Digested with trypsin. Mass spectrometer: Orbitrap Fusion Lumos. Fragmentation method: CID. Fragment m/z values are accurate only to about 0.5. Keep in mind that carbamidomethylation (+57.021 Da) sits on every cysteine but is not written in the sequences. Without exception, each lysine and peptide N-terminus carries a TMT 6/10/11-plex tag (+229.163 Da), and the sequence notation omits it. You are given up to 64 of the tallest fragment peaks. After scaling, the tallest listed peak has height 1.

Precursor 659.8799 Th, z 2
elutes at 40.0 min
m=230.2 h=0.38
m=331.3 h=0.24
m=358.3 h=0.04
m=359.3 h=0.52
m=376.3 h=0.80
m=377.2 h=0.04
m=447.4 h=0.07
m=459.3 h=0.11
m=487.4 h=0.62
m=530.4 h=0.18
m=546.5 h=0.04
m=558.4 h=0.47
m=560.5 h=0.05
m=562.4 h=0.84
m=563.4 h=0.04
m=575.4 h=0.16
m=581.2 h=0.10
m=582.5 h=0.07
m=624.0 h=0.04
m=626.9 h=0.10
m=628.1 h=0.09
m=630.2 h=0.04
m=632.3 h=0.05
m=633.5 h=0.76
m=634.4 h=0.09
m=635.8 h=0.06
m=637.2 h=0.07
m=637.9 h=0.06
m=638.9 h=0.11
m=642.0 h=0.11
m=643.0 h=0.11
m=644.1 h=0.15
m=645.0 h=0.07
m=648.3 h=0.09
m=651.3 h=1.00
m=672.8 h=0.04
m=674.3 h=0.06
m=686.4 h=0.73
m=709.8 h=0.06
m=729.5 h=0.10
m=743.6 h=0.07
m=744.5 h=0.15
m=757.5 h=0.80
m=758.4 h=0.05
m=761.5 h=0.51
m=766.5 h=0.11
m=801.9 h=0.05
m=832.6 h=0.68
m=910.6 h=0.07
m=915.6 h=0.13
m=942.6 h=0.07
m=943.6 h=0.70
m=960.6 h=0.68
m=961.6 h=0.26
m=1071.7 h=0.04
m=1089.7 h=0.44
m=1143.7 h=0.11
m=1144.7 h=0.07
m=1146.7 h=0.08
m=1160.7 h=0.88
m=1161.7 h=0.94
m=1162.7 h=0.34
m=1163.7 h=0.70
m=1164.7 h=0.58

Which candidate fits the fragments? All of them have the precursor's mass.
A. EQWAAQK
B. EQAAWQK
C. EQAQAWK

C, namely EQAQAWK. b and y ions matched to peaks: 8 for A, 8 for B and 12 for C.

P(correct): 0.99
Matched peaks:
* 651.3 = precursor-H2O^2+
* 562.4 = y2
* 757.5 = b5
* 376.3 = y1
* 633.5 = y3
* 686.4 = b4
* 943.6 = b6
* 960.6 = y6
* 832.6 = y5
* 487.4 = b2
* 359.3 = b1
* 761.5 = y4
* 558.4 = b3
* 961.6 = y6 13C
* 331.3 = a1
* 530.4 = a3
* 744.5 = y4-NH3
* 915.6 = a6
* 459.3 = a2
* 729.5 = a5
* 634.4 = y3 13C
* 942.6 = y6-H2O
* 743.6 = y4-H2O
* 758.4 = b5 13C
* 358.3 = y1-H2O
* 377.2 = y1 13C
* 563.4 = y2 13C